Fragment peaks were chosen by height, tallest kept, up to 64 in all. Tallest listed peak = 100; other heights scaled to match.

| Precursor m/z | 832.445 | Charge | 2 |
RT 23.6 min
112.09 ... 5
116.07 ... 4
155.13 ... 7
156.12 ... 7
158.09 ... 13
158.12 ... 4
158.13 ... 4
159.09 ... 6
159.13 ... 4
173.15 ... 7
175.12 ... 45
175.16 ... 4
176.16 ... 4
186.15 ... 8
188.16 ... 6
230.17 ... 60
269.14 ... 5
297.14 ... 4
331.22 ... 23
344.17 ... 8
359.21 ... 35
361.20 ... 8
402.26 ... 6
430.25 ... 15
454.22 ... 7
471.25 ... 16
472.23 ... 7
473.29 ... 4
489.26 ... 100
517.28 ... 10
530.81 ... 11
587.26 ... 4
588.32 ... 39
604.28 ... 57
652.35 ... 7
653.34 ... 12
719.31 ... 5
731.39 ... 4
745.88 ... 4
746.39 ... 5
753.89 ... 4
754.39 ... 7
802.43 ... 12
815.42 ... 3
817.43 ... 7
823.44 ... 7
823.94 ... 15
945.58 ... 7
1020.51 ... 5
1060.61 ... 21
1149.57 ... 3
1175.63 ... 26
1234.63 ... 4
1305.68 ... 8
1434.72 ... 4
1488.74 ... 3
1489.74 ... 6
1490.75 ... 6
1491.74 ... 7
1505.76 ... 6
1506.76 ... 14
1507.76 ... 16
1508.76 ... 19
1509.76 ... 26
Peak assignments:
m/z 112.09: R-17 immonium
m/z 158.09: y(1)-17
m/z 159.09: W immonium
m/z 175.12: y(1)
m/z 230.17: intact tag
m/z 331.22: a(1)
m/z 344.17: y(2)-17
m/z 359.21: b(1)
m/z 361.20: y(2)
m/z 402.26: a(2)
m/z 430.25: b(2)
m/z 471.25: y(3)-18
m/z 472.23: y(3)-17
m/z 473.29: b(5)(2+)
m/z 489.26: y(3)
m/z 517.28: b(3)
m/z 530.81: b(6)(2+)
m/z 587.26: y(4)-17
m/z 588.32: b(4)
m/z 604.28: y(4)
m/z 652.35: b(8)(2+)
m/z 653.34: y(9)(2+)
m/z 719.31: y(5)
m/z 823.44: prec-18(2+)
m/z 823.94: prec-17(2+)
m/z 945.58: b(5)
m/z 1060.61: b(6)
m/z 1175.63: b(7)
m/z 1234.63: y(8)
m/z 1305.68: y(9)
ID: [TMT6plex]-EASAK[TMT6plex]DDQWR
Est. probability: 99%
Modifications: a TMT 6/10/11-plex tag on the N-terminus and a TMT 6/10/11-plex tag on K5 | Formula: C66[13C]8H116N18[15N]2O23 | Share of listed intensity explained: 71% | Cleavages seen: 9 of 9 | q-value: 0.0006 | Source protein: Myomesin-1 (Myom1, Q62234) | Position in protein: 1061-1070 | Organism: Mus musculus | Neutral mass: 1662.875 Da | Order not shown by the fragments: none

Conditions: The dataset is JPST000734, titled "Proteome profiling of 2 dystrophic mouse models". Species of origin: Mus musculus. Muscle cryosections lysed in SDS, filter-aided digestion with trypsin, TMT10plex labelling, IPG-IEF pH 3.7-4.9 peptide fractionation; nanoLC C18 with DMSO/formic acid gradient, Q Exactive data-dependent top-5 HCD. Experimental condition: strain: C57BL/6 background; material: tibialis anterior muscle; health: mixed: healthy and Duchenne muscular dystrophy models; time: 16 weeks of age; multiplexed genotypes: wild type, mdx, mdx52 (3 mice each); fraction: IEF fraction 46. The enzyme used for digestion was trypsin. Mass spectrometer Q Exactive, fragmentation HCD.